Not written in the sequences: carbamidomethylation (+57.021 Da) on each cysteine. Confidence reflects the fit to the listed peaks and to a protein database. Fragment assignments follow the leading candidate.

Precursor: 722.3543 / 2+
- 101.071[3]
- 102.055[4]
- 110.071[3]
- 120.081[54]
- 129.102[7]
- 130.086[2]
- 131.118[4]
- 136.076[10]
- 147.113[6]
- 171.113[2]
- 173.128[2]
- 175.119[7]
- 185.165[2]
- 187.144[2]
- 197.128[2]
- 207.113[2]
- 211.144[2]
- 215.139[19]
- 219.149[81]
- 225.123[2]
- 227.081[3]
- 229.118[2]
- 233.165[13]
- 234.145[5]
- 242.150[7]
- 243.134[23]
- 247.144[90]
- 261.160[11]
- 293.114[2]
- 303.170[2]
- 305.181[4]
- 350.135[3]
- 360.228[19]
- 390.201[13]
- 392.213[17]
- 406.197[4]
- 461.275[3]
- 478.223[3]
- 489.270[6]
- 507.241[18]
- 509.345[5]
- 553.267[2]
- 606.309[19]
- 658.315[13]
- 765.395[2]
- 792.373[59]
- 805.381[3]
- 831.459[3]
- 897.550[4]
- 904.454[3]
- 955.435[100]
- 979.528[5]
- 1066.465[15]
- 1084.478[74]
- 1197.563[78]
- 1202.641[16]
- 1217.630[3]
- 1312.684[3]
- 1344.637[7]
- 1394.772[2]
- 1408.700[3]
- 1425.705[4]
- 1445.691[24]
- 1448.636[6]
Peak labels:
mz,ion
147.11,y1+ +K
234.15,y2+ +S
305.18,y3+ +A
392.21,y4+ +S
507.24,y5+ +D
606.31,y6+ +V
792.37,y8+ +AD
955.44,y9+ +Y
478.22,y9++
1084.48,y10+ +E
1197.56,y11+ +L
1344.64,y12+ +F
247.14,b2+ +VF
360.23,b3+ +L
489.27,b4+ +E
129.10,y1-H2O+
130.09,y1-NH3+
1066.47,y10-H2O+
219.15,a2+
461.28,a4+
215.14,int(LE-CO)
225.12,int(LE-H2O)
233.17,int(FL-CO)
243.13,int(LE)
261.16,int(FL)
293.11,int(EY)
350.14,int(YAD)
390.20,int(FLE)
406.20,int(LEY)
553.27,int(FLEY)
102.06,Imm-E
120.08,Imm-F
136.08,Imm-Y
ID: VFLEYADVDSASK
Assignment confidence: 99%
Close rivals: none
Modified residues: none | Chemical formula: C65H98N14O23 | Precursor mass error: +0.8 ppm | Matched intensity: 84% | Backbone bonds with an ion: 11 of 12 | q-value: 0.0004 | From protein: Splicing factor U2af large subunit (LOC107790528, A0A1S3ZUA6) | Residues: 523-535 | Order not shown by the fragments: A6-D7

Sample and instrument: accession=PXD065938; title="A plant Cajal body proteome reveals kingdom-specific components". The sample was prepared from Nicotiana benthamiana. The protease here was trypsin. Where isotope peaks gave a fragment's charge, it was converted to its singly charged m/z.